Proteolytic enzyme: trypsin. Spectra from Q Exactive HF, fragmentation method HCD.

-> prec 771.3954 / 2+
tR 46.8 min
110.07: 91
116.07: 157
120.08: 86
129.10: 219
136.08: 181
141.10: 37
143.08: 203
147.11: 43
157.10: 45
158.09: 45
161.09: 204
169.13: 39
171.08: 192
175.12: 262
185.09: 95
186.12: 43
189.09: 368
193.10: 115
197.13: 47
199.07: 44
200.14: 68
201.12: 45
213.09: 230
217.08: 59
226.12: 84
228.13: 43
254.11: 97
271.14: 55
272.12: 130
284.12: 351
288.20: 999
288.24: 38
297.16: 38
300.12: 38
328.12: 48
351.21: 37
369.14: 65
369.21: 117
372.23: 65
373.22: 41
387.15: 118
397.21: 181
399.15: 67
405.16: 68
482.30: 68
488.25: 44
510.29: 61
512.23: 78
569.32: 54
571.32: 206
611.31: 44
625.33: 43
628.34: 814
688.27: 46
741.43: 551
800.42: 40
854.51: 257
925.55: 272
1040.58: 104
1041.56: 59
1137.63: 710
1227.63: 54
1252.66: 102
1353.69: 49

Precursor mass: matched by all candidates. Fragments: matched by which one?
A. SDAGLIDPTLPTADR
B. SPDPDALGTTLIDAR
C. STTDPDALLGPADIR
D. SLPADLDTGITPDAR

C, i.e. STTDPDALLGPADIR. The b and y ion matches total 2 for A, 3 for B, 14 for C and 3 for D.

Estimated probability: 0.99
Peak labels: 158.09 = y1-NH3; 161.09 = a2; 171.08 = b2-H2O; 175.12 = y1; 185.09 = int. DP-CO; 189.09 = b2; 199.07 = int. TD-H2O; 213.09 = int. DP; 217.08 = int. TD; 226.12 = int. GPA; 272.12 = b3-H2O; 284.12 = int. PDA; 288.20 = y2; 328.12 = int. DPD; 387.15 = b4-H2O; 397.21 = int. PDAL; 399.15 = int. DPDA; 405.16 = b4; 569.32 = y11^2; 571.32 = y5; 611.31 = y6-NH3; 628.34 = y6; 741.43 = y7; 854.51 = y8; 925.55 = y9; 1040.58 = y10; 1137.63 = y11; 1252.66 = y12; 1353.69 = y13